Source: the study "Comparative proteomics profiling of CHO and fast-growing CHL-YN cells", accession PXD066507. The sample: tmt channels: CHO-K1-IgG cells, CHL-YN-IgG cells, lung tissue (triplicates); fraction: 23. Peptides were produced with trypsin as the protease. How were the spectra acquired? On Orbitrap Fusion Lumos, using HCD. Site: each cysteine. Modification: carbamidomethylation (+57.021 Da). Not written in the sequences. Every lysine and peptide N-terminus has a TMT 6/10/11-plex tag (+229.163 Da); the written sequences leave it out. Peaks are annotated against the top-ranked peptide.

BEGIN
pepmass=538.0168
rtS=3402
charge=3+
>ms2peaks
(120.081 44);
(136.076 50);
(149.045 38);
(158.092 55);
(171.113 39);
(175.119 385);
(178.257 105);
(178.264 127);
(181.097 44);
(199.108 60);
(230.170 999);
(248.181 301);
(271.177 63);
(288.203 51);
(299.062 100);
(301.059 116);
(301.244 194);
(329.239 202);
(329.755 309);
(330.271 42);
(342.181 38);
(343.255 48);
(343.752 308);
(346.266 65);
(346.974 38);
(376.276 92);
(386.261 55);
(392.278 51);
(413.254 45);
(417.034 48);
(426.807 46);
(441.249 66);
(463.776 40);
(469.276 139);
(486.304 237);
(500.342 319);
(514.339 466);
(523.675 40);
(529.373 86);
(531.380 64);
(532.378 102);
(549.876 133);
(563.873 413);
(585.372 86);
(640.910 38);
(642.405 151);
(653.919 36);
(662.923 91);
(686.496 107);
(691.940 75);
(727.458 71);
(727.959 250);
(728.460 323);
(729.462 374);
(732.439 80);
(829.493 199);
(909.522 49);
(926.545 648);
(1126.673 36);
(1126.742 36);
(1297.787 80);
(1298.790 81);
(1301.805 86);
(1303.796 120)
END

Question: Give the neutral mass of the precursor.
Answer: Neutral mass = 3 × (m/z − 1.00728) = 1611.029 Da.

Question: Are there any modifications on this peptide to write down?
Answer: None.

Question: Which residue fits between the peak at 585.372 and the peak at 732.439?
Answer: Here the gap is 147.067, a match for phenylalanine (F) with its residue mass of 147.068.

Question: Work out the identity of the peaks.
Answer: 175.119 y1; 288.203 y2; 486.304 y4; 585.372 y5; 732.439 y6; 829.493 y7; 926.545 y8; 463.776 y8^2+; 642.405 y9^2+; 329.239 b1; 686.496 b2; 343.752 b2^2+; 392.278 b3^2+; 514.339 b5^2+; 1126.742 b6; 563.873 b6^2+; 662.923 b8^2+; 158.092 y1-17; 271.177 y2-17; 469.276 y4-17; 909.522 y8-17; 653.919 b8-18^2+; 301.244 a1; 171.113 internal-PT-28; 181.097 internal-PT-18; 199.108 internal-PT; 342.181 internal-PPF; 441.249 internal-PPFV; 120.081 Imm-F; 230.170 whole tag

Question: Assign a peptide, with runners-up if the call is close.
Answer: VKPPFVPTIR [99%]

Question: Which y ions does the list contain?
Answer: y1, y2, y4, y5, y6, y7, y8 and y9.

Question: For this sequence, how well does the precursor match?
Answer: Error +0.5 ppm vs. calculated m/z 538.0165.

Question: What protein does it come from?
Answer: Serine/threonine-protein kinase N2 (H671_1g3263, A0A061ILT0), residues 1129 to 1138; it is shared, with other genes numbering 2.